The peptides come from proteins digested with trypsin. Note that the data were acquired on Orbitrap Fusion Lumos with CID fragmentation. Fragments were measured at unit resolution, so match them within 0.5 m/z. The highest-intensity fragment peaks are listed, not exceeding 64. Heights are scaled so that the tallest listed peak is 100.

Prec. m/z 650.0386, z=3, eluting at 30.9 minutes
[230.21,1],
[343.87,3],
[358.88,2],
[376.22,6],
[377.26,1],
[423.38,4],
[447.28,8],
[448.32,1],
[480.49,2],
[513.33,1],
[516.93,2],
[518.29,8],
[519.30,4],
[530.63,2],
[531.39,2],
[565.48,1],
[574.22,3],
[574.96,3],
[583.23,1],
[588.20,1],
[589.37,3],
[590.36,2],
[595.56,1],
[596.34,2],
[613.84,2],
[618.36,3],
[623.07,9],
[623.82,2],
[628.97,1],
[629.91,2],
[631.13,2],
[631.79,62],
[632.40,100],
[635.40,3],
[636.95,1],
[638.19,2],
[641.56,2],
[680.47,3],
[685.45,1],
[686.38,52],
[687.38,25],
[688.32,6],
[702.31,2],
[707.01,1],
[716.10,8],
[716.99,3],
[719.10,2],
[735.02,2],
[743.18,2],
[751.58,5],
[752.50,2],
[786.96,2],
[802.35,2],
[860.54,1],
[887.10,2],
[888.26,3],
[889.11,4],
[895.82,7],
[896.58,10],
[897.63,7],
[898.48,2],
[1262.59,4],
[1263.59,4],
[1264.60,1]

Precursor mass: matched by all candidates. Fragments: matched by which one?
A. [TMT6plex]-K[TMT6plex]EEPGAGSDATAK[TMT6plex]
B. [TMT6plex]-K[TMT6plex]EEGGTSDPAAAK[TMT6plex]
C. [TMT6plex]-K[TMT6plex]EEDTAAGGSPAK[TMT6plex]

[TMT6plex]-K[TMT6plex]EEGGTSDPAAAK[TMT6plex], choice B. Counting the matched b and y ions gives 7 for A, 18 for B and 12 for C.

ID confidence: 99%
Marked peaks: y5²⁺ at 343.87; b2²⁺ at 358.88; y1 at 376.22; y1 M+1 at 377.26; b3²⁺ at 423.38; y2 at 447.28; y2 M+1 at 448.32; y3 at 518.29; b7²⁺ at 574.22; y4 at 589.37; y4 M+1 at 590.36; b8-H2O²⁺ at 623.07; b8²⁺ at 631.79; b9²⁺ at 680.47; y5 at 686.38; y5 M+1 at 687.38; b10²⁺ at 716.10; b11²⁺ at 751.58; b12²⁺ at 786.96; b8 at 1262.59